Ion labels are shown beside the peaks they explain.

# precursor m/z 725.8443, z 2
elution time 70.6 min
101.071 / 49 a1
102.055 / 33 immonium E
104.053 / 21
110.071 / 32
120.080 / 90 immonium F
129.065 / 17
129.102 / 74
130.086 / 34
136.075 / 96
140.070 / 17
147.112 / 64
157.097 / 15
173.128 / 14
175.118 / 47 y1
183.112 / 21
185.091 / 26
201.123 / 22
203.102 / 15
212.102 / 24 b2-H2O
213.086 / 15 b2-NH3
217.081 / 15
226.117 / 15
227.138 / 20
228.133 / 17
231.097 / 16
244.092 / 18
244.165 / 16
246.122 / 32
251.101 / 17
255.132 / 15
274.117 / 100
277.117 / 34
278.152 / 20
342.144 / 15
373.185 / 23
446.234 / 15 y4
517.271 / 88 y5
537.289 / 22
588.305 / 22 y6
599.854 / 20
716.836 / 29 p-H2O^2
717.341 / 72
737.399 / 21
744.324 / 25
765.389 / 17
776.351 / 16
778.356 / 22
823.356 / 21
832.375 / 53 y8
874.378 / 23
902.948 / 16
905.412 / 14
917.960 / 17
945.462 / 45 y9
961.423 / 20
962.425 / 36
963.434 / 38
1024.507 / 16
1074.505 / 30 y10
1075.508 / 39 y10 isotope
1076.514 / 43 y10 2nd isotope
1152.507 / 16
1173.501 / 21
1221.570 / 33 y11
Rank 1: QTFELDEAAAAER - 0.99
Modified residues: none; Calculated mass: 1449.6736 Da; Mass error: +0.3 ppm; Intensity explained: 34%; Bond coverage: 8 of 12; From protein: Dedicator of cytokinesis 6 (DOCK6, A0A671V0T5); Protein positions: 148-160; Protein's organism: Sparus aurata; Observed mass: 1449.674 Da; Order taken from the database: Q1-T2, D6-E7, A10-E12

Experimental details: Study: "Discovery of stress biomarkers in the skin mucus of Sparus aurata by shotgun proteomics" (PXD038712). Source species: Sparus aurata. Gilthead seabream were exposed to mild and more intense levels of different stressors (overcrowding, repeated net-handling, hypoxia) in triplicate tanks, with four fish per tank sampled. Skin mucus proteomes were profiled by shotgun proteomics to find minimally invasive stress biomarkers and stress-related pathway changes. Digestion enzyme: trypsin. Mass spectrometer used: Q Exactive.